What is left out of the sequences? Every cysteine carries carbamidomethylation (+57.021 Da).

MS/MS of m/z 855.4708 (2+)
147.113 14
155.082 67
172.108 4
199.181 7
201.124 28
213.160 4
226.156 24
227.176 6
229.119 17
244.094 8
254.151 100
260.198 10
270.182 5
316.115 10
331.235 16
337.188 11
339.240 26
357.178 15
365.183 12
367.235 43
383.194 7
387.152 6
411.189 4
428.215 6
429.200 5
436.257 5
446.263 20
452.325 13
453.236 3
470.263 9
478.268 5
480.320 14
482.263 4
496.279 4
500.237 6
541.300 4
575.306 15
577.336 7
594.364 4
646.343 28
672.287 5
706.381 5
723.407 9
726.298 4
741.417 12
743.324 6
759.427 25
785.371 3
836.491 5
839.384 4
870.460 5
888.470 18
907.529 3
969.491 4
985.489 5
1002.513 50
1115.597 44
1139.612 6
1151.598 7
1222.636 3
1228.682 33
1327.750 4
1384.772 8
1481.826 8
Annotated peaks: y1 (147.113), internal PG (155.082), internal LL-CO (199.181), a2 (201.124), internal VL (213.160), internal LL (227.176), b2 (229.119), internal NE (244.094), internal PGV (254.151), y2 (260.198), internal GVL (270.182), internal AED (316.115), y3 (331.235), internal LNE (357.178), b4-H2O (365.183), internal PGVL (367.235), b4 (383.194), internal AEDA (387.152), internal NELA (428.215), internal LAED (429.200), y4 (446.263), internal LLNE (470.263), internal PGVLL (480.320), b5 (482.263), y5 (575.306), b6-H2O (577.336), internal PGVLLN (594.364), y6 (646.343), y14^2+ (741.417), y7 (759.427), y8-H2O (870.460), y8 (888.470), y9-NH3 (985.489), y9 (1002.513), y10 (1115.597), y11 (1228.682), y12 (1327.750), y13 (1384.772), y14 (1481.826)
Possible peptides:
1) VEPGVLLNELAEDALK, probability 99%
Modified residues: none
Precursor mass error: +1.4 ppm
Matched intensity: 80%
Bonds covered: 14 of 15
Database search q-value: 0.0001
Protein's organism: Fusobacterium nucleatum
Observed mass: 1708.927 Da
Residues whose order the peaks leave open: V1-E2

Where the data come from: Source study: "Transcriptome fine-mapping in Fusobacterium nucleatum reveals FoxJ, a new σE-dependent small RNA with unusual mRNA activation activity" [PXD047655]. Species: Fusobacterium nucleatum subsp. nucleatum ATCC 23726. Conditions of this sample: strain: ATCC 23726; material: cells; genome: NZ_CP028109.1. Digest: trypsin. Mass spectrometer Orbitrap Fusion, fragmentation HCD.